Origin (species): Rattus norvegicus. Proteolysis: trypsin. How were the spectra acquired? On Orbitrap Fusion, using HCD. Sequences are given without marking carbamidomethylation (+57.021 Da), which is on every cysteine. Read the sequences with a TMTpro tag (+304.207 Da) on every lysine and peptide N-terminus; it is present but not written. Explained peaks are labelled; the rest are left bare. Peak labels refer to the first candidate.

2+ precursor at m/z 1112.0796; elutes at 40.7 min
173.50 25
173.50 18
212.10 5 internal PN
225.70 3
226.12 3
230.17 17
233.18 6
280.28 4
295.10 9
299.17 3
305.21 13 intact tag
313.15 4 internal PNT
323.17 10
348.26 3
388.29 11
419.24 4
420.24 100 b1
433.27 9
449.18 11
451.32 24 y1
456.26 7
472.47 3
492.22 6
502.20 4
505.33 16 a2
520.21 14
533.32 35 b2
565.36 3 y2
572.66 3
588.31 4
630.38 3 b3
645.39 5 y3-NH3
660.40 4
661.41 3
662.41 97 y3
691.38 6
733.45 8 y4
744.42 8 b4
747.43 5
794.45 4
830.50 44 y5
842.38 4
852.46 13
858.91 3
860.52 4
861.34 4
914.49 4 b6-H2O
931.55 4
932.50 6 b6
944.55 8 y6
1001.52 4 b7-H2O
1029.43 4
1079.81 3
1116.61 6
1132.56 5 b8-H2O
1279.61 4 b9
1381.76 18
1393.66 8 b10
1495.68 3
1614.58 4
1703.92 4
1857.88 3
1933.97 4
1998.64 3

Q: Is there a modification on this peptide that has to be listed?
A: None.

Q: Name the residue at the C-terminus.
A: Lysine (K).

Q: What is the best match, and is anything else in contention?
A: DIPNTSSMENPAPNK, probability 99%

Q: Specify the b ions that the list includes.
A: b1, b2, b3, b4, b6, b9 and b10.

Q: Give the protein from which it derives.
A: Adhesion G protein-coupled receptor B3 (Adgrb3, D4A831), residues 1453 to 1467.

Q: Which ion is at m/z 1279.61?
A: What appears at m/z 1279.61 is b9, namely the first 9 residues (DIPNTSSME), charge 1+.

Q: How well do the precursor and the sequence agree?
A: Compared with the calculated m/z (1112.0822), the error amounts to -2.3 ppm.